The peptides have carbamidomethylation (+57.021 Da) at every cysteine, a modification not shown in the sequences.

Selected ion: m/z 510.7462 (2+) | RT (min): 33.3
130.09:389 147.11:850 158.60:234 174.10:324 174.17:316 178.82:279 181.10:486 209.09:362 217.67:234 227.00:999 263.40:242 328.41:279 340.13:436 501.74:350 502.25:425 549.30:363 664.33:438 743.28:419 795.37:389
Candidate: QPMDMGTIK 0.99
Modified residues: none
Chemical formula: C42H73N11O14S2
Calculated monoisotopic mass: 1019.4780 Da
Mass error: -0.1 ppm
Backbone bonds with an ion: 4 of 8
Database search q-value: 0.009
Protein: Bromodomain-containing protein 2 (BRD2, P25440)
Residues: 119-127
Protein's organism: Homo sapiens
Observed mass: 1019.478 Da
Order not shown by the fragments: Q1-P2, M5-I8
Annotated peaks:
| m/z | ion |
|---|---|
| 130.09 | y_1-NH3+ |
| 147.11 | y_1+ |
| 209.09 | b_2-NH3+ |
| 340.13 | b_3-NH3+ |
| 501.74 | prec-H2O++ |
| 549.30 | y_5+ |
| 664.33 | y_6+ |
| 743.28 | b_7-H2O+ |
| 795.37 | y_7+ |

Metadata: The sample was prepared from Homo sapiens. Sample conditions: treatment: empty vector. Enzyme used for proteolysis: trypsin. Spectra were acquired by HCD fragmentation; the instrument was Orbitrap Exploris 480.